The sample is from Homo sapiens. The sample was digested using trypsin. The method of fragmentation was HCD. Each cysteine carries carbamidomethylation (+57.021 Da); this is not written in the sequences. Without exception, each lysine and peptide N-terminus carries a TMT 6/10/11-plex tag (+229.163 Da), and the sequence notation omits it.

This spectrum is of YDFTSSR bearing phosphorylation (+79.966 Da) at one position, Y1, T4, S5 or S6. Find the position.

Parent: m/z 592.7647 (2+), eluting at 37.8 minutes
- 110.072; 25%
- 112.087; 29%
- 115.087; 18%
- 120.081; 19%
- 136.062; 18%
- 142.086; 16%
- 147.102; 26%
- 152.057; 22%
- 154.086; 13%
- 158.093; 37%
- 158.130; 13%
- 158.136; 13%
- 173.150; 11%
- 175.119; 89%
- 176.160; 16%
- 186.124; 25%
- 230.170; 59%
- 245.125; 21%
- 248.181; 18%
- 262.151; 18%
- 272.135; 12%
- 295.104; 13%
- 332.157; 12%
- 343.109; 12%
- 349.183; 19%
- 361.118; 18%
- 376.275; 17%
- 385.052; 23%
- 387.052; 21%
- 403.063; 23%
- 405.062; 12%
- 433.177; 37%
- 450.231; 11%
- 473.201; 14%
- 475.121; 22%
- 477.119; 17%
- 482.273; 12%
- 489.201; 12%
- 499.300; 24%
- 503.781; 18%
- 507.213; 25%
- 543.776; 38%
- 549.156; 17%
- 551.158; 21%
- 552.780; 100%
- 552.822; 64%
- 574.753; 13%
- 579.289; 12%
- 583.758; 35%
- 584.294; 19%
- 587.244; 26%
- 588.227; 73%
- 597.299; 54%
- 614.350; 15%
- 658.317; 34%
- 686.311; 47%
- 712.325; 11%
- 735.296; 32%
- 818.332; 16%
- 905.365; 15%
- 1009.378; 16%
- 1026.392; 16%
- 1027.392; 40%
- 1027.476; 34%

Localized to Y1: Y(+79.97)DFTSSR. The ions b2 at 588.227, y5 at 597.299 and b3 at 735.296 fit Y1 and not T4. ion(s): b2 at 588.227, y5 at 597.299 and b3 at 735.296 | fits: Y1 | does not fit: S5. The observation of b2 at 588.227, y5 at 597.299 and b3 at 735.296 is consistent with Y1 and inconsistent with S6.

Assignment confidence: 99%
Explained peaks: y1 at 175.12, y2 at 262.15, y3 at 349.18, y4 at 450.23, y5 at 597.30, y6 at 712.33, b1 at 473.20, b2 at 588.23, b3 at 735.30, y1-NH3 at 158.09, y2-NH3 at 245.13, y3-NH3 at 332.16, y5-H2O at 579.29, b4-H2O at 818.33, b5-H2O at 905.37, precursor-H3PO4++ at 543.78, precursor-H2O++ at 583.76, immonium R-NH3 at 112.09, immonium F at 120.08, intact tag at 230.17